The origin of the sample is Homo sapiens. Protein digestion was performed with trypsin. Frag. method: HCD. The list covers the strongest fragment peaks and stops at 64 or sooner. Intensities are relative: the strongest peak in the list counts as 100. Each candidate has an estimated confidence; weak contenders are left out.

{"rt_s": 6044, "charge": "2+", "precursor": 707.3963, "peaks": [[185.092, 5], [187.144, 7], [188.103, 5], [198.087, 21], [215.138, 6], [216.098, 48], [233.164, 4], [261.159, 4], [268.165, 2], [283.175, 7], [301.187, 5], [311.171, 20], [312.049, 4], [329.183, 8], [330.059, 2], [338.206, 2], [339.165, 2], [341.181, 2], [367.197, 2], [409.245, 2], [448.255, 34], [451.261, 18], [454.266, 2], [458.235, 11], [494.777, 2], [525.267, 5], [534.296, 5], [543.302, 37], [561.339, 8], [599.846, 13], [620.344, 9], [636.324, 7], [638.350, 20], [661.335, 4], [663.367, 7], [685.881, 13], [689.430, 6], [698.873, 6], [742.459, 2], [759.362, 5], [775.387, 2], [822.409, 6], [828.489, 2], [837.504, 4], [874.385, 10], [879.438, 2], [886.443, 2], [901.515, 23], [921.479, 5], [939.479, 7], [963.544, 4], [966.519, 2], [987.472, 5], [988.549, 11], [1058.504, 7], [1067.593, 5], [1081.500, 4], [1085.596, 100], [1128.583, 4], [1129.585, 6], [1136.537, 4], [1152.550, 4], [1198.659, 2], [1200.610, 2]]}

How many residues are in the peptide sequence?
It contains 13 residues.

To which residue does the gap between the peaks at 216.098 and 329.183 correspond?
Measured gap 113.085 versus residue mass 113.084: a match to leucine or isoleucine (L/I).

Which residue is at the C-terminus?
Lysine, K.

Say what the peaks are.
- 1085.596: y10
- 216.098: b2
- 543.302: y10++
- 448.255: y4
- 901.515: y8
- 198.087: b2-H2O
- 638.350: PSPDKL internal
- 311.171: b3-H2O
- 451.261: y8++
- 599.846: y11++
- 988.549: y9
- 329.183: b3
- 561.339: y5
- 187.144: TL-CO internal
- 215.138: TL internal
- 689.430: y6
- 698.873: p-NH3++
- 185.092: PS internal
- 525.267: PSPDK internal
- 534.296: y10-H2O++
- 1067.593: y10-H2O
- 188.103: a2
- 301.187: a3
- 966.519: b9
- 341.181: PDK internal
- 494.777: y9++
- 268.165: LPG internal
- 454.266: PDKL internal

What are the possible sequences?
  (+43.01)-ATLPSPDKLPGFK | very strong

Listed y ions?
y4, y5, y6, y8, y9, y10 and y11.